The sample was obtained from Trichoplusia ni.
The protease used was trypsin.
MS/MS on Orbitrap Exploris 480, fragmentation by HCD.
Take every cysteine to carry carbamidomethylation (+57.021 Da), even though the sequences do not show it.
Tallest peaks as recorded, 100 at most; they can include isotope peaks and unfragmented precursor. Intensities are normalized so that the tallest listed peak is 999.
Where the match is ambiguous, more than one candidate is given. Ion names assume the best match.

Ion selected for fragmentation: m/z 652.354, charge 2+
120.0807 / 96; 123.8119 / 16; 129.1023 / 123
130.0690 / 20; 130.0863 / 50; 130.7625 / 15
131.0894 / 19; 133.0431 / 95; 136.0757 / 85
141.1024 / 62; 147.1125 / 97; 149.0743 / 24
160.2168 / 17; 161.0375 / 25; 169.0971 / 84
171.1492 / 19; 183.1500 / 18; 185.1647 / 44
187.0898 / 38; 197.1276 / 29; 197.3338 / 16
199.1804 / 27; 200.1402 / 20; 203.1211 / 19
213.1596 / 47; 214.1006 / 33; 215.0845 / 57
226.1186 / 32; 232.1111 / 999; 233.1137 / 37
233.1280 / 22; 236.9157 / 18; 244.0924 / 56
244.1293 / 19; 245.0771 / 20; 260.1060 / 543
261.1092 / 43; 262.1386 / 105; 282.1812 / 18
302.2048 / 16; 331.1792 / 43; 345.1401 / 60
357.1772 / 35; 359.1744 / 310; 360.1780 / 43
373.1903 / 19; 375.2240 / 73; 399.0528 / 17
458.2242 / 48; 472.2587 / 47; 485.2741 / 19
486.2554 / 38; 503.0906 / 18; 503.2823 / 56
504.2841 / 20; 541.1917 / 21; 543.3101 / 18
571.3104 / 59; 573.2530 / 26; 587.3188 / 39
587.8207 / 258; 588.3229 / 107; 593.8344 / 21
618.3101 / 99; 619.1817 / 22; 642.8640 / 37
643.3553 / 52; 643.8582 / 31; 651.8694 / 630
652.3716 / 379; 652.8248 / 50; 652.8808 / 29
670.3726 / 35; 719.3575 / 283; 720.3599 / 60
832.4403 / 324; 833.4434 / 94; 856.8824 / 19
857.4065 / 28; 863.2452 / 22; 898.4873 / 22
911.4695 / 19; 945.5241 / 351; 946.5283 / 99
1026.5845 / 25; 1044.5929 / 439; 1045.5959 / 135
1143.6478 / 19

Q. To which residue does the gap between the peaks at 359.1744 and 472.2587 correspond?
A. Difference 113.0843, in line with leucine or isoleucine (L/I) (residue mass 113.0841).

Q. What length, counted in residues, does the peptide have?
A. The peptide is 11 residues long.

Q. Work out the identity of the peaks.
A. 147.11: y1, 262.14: y2, 375.22: y3, 503.28: y4, 618.31: y5, 719.36: y6, 832.44: y7, 945.52: y8, 1044.59: y9, 260.11: b2, 359.17: b3, 472.26: b4, 129.10: y1-18, 130.09: y1-17, 244.13: y2-18, 485.27: y4-18, 486.26: y4-17, 1026.58: y9-18, 911.47: b8-18, 133.04: a1, 232.11: a2, 331.18: a3, 185.16: internal VL-28, 213.16: internal VL, 244.09: internal DQ, 345.14: internal TDQ, 357.18: internal DQL, 458.22: internal LTDQ, 233.11: a2 M+1, 261.11: b2 M+1, 360.18: b3 M+1, 504.28: y4 M+1, 720.36: y6 M+1, 833.44: y7 M+1, 946.53: y8 M+1, 1045.60: y9 M+1

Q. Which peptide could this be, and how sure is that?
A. CVVLLTDQLDK
Estimated probability: 90%
Other contenders: none in contention

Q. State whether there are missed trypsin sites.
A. Missed sites: 0.

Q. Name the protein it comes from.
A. Uncharacterized protein LOC113496749 (LOC113496749, A0A7E5VUD3), residues 1127 to 1137; the same sequence is also encoded elsewhere (other genes: 2).